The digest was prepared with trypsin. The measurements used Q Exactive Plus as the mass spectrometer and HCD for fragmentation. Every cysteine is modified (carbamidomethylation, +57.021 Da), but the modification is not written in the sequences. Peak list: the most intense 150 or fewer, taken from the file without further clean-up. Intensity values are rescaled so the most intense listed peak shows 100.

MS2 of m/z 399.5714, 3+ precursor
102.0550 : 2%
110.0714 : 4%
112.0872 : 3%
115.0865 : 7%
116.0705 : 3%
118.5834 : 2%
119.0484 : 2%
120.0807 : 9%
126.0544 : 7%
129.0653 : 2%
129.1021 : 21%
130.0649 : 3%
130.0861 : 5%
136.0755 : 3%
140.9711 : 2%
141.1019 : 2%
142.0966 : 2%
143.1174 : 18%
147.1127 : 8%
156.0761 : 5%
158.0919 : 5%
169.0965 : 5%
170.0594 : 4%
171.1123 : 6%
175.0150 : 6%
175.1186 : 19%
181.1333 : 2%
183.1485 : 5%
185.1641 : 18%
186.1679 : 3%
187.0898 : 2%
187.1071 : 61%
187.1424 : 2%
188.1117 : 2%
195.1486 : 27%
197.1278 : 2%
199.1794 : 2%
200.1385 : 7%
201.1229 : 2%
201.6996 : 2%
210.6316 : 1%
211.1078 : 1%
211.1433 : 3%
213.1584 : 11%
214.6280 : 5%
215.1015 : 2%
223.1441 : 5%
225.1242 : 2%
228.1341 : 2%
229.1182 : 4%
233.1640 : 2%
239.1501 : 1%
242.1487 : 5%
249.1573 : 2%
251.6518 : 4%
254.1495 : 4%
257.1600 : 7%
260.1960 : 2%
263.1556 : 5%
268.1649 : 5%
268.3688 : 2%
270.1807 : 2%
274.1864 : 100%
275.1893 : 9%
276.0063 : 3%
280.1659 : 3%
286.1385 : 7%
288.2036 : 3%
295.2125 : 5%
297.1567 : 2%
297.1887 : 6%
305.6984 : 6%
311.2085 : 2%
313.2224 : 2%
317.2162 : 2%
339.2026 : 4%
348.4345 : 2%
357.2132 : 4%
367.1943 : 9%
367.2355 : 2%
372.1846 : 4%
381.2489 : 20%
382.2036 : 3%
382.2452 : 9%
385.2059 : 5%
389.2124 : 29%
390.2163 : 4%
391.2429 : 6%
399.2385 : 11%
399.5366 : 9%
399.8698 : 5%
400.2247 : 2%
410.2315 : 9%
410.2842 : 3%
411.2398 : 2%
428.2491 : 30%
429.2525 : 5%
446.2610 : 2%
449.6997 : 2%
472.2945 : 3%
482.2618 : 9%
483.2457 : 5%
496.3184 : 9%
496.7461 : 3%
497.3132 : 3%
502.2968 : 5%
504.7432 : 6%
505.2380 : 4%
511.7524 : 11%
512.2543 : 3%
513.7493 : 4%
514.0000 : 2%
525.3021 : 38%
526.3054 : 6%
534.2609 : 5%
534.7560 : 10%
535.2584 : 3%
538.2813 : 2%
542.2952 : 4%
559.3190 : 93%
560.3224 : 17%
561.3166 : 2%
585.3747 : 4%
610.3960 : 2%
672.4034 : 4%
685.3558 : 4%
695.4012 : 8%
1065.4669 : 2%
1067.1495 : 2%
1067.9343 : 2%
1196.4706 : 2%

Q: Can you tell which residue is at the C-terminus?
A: Arginine (R).

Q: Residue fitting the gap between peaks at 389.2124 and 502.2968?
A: Here the gap is 113.0844, a match for leucine or isoleucine (L/I) with its residue mass of 113.0841.

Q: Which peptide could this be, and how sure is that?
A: AKLDPLGLDVR (firm, 99%)

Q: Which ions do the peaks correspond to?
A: immonium R-NH3 (112.0872), int. LG-CO (143.1174), y1-NH3 (158.0919), int. LG (171.1123), y1 (175.1186), int. PL-CO (183.1485), int. DV-CO (187.1071), int. DV-CO iso1 (188.1117), b2 (200.1385), int. LD-CO (201.1229), int. PL (211.1433), b4++ (214.6280), int. DV (215.1015), int. LD (229.1182), y4++ (251.6518), b5-H2O++ (254.1495), y2-NH3 (257.1600), b5++ (263.1556), int. PLG (268.1649), y2 (274.1864), y2 iso1 (275.1893), y5++ (280.1659), int. GLD (286.1385), b3-H2O (295.2125), b3 (313.2224), b7-H2O++ (339.2026), int. KLD (357.2132), y3-NH3 (372.1846), int. PLGL (381.2489), int. GLDV (385.2059), y3 (389.2124), y3 iso1 (390.2163), b4 (428.2491), b4 iso1 (429.2525), y4 (502.2968), b5 (525.3021), b5 iso1 (526.3054), y5-NH3 (542.2952), y5 (559.3190), y5 iso1 (560.3224), y6 (672.4034), b7 (695.4012)

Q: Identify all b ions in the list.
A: b2, b3, b4, b5 and b7.